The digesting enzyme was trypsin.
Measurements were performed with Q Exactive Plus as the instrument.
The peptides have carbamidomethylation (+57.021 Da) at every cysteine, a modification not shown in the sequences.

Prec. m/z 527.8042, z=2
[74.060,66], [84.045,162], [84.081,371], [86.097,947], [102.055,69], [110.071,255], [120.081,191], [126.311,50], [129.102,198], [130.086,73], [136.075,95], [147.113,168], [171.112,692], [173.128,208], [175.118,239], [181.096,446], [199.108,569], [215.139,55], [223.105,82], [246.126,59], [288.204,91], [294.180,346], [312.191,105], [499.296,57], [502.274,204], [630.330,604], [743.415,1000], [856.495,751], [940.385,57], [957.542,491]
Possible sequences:
#1 PTIIQNNVR: near certain, 99%
Mods: none | Intensity explained: 77% | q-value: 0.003 | Observed mass: 1053.594 Da | Order taken from the database: N6-V8
What each peak is:
[74.060,66] = imm T, [84.045,162] = imm Q-NH3, [84.081,371] = n/a, [86.097,947] = imm L/I, [102.055,69] = n/a, [110.071,255] = n/a, [120.081,191] = n/a, [126.311,50] = n/a, [129.102,198] = n/a, [130.086,73] = n/a, [136.075,95] = n/a, [147.113,168] = n/a, [171.112,692] = a2, [173.128,208] = n/a, [175.118,239] = y1, [181.096,446] = b2-H2O, [199.108,569] = b2, [215.139,55] = internal-TI, [223.105,82] = n/a, [246.126,59] = n/a, [288.204,91] = n/a, [294.180,346] = b3-H2O, [312.191,105] = b3, [499.296,57] = n/a, [502.274,204] = y4, [630.330,604] = y5, [743.415,1000] = y6, [856.495,751] = y7, [940.385,57] = n/a, [957.542,491] = y8